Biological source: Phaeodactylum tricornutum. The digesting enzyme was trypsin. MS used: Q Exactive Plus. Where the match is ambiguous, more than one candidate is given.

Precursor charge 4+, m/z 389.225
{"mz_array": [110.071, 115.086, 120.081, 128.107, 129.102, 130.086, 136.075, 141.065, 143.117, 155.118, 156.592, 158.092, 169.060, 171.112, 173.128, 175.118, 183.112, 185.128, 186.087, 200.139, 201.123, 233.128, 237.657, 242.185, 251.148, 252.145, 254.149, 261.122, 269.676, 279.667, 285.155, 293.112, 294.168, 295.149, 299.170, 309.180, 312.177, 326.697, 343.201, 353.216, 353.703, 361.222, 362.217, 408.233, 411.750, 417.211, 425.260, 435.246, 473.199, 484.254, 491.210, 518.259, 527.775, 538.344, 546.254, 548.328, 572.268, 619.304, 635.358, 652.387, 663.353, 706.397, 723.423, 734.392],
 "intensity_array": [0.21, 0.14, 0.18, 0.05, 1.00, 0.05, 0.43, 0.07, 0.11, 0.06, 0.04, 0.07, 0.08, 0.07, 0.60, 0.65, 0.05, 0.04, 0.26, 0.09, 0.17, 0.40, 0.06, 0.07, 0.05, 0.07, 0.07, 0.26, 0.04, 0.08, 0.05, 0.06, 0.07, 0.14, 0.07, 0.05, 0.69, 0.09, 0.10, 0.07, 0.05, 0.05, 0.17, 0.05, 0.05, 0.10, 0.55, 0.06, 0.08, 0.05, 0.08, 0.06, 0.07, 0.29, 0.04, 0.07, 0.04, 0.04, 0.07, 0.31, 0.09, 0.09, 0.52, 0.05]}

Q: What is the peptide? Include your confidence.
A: LKPYETVANLIHR
ID confidence: very high, 99%

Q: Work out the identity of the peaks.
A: y2 312.177; y1 175.118; internal TV-CO 173.128; y3 425.260; y6 723.423; Imm-Y 136.075; internal PY-CO 233.128; y5 652.387; y4 538.344; internal AN 186.087; internal PY 261.122; Imm-H 110.071; y6^2 362.217; internal TV 201.123; y2-NH3 295.149; internal VA-CO 143.117; y6-NH3 706.397; y5^2 326.697; internal PYET 491.210; y1-NH3 158.092; internal ANL 299.170; y5-NH3 635.358; b2 242.185; internal VA 171.112; y2-H2O 294.168; internal KPYE 518.259; internal YE 293.112; internal VAN 285.155; internal TV-H2O 183.112; y6-NH3^2 353.703; internal IH 251.148; y3-NH3 408.233; y7^2 411.750; y2^2 156.592; y4^2 269.676

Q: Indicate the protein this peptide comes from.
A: Annexin (PHATR_44109, B5Y5D4), residues 256 to 268.

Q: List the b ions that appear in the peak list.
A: b2.

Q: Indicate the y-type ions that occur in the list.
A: y1, y2, y3, y4, y5, y6 and y7.

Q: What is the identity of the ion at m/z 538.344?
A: m/z 538.344, ion y4, the last 4 residues (LIHR), charge 1+.